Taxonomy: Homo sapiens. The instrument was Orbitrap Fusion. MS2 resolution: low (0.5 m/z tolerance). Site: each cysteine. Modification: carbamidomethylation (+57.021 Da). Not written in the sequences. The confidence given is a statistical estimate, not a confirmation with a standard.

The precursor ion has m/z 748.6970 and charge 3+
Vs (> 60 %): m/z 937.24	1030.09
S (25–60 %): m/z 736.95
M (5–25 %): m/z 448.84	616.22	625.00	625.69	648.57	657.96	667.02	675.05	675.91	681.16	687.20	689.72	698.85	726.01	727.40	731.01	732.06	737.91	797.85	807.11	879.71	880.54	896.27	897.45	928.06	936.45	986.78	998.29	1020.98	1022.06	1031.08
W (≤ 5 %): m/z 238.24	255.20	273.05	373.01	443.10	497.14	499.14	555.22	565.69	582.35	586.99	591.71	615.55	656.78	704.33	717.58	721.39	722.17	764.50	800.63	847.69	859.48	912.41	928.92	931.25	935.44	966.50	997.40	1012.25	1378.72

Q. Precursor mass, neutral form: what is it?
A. It is 2243.069 Da, since (m/z − 1.00728) × 3 gives that value.

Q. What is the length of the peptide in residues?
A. Number of residues: 21.

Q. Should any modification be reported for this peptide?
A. Yes, record oxidation on M6.

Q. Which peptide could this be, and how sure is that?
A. GQSVNM(ox)TDVNGQTPLMLSAHK 0.99

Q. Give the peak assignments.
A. 555.22: y5; 896.27: y8; 448.84: y8++; 698.85: y13++; 937.24: y17++; 986.78: y18++; 657.96: y18+++; 1030.09: y19++; 687.20: y19+++; 273.05: b3; 675.05: b13++; 1378.72: y13-NH3; 928.06: y17-H2O++; 1020.98: y19-H2O++; 681.16: y19-H2O+++; 255.20: b3-H2O; 616.22: b6-NH3; 936.45: b18-H2O++; 689.72: y13-H2O++ or y13-NH3++; 879.71: y16++ or y8-NH3

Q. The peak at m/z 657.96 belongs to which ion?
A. m/z 657.96 represents y18+++, namely the last 18 residues (VNMTDVNGQTPLMLSAHK), charge 3+.